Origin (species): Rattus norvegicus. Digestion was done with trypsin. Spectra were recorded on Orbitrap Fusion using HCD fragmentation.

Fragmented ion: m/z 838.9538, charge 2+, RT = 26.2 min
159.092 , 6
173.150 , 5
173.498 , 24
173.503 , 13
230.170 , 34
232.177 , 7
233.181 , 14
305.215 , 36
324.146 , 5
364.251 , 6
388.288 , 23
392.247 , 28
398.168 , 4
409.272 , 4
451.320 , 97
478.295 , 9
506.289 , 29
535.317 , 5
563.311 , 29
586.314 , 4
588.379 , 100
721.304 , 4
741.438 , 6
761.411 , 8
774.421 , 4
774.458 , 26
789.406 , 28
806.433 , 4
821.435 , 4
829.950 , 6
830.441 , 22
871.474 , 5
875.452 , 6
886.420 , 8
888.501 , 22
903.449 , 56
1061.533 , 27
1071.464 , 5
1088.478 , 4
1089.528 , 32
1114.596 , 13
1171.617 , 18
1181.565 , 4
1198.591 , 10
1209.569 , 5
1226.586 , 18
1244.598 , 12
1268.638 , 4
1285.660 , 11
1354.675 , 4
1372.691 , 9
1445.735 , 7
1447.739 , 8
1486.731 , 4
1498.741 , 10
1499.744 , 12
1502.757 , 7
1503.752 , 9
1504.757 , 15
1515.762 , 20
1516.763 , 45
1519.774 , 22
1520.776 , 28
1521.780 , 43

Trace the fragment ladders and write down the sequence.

At charge 2+, a precursor m/z of 838.9538 gives a neutral mass of 1675.893 Da.

The y series goes from the C-terminus, and its starting value is water plus a proton (19.018):
y1 451.320: +432.302 = K(+304.21)
y2 588.379: +137.059 = H
y3 774.458: +186.079 = W
y4 888.501: +114.043 = N
y6 1114.596: +226.095 = a gap that may be E + P (this step gives no order)
y7 1171.617: +57.021 = G
y8 1285.660: +114.043 = N
Step from the final y ion to the whole peptide (MH+): 391.24 = S with the terminal +304.21

b series, read from the N-terminus, beginning at a proton (1.007):
b1 392.247: +391.240 = S with the terminal +304.21
b2 506.289: +114.042 = N
b3 563.311: +57.022 = G
b5 789.406: +226.095 = a gap that may be E + P (this step gives no order)
b6 903.449: +114.043 = N
b7 1089.528: +186.079 = W
b8 1226.586: +137.058 = H
From the last b ion to the whole peptide (MH+, less water): 432.30 = K(+304.21)

Combined: (+304.21)-SNG[226.095]NWHK(+304.21). These steps give only the mass of each gap.

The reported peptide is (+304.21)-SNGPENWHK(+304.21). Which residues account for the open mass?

Gap 226.095 -> PE (226.095)
Peptide mass: 1675.893 Da (calculated).

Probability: 99%
Labelled peaks: 159.09 is imm W; 305.22 is cleaved tag; 324.15 is WH internal; 364.25 is a1; 392.25 is b1; 398.17 is NGPE internal; 451.32 is y1; 478.30 is a2; 506.29 is b2; 535.32 is a3; 563.31 is b3; 586.31 is y7 2+; 588.38 is y2; 761.41 is a5; 774.46 is y3; 789.41 is b5; 829.95 is p-H2O 2+; 830.44 is p-NH3 2+; 871.47 is y4-NH3; 875.45 is a6; 886.42 is b6-NH3; 888.50 is y4; 903.45 is b6; 1061.53 is a7; 1089.53 is b7; 1114.60 is y6; 1171.62 is y7; 1198.59 is a8; 1209.57 is b8-NH3; 1226.59 is b8; 1268.64 is y8-NH3; 1285.66 is y8